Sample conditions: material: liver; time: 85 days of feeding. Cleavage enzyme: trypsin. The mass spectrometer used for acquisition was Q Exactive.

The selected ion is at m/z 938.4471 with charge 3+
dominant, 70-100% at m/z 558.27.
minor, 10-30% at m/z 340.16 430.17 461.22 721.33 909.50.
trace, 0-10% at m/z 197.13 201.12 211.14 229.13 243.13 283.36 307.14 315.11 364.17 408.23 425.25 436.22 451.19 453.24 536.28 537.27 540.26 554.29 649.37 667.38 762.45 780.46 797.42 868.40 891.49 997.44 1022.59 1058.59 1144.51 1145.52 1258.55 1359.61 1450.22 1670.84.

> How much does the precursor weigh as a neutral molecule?
Neutral mass = 3 × (m/z − 1.00728) = 2812.319 Da.

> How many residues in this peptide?
Residues: 26.

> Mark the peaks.
307.14 y2 +C(cam)K, 364.17 y3 +G, 461.22 y4 +P, 558.27 y5 +P, 721.33 y6 +Y, 868.40 y7 +F, 997.44 y8 +E, 1144.51 y9 +F, 1258.55 y10 +N, 1359.61 y11 +T, 340.16 b4, 453.24 b5 +L, 554.29 b6 +T, 667.38 b7 +L, 780.46 b8 +L, 909.50 b9 +E, 1022.59 b10 +I, 436.22 b5-NH3, 536.28 b6-H2O, 537.27 b6-NH3, 649.37 b7-H2O, 762.45 b8-H2O, 891.49 b9-H2O, 425.25 a5, 243.13 LE internal, 315.11 PGC(cam) internal, 1145.52 y9 M+1

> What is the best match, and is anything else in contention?
PGGQLTLLEIGC(cam)GTGTNFEFYPPGC(cam)K - 99%

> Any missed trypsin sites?
No missed sites.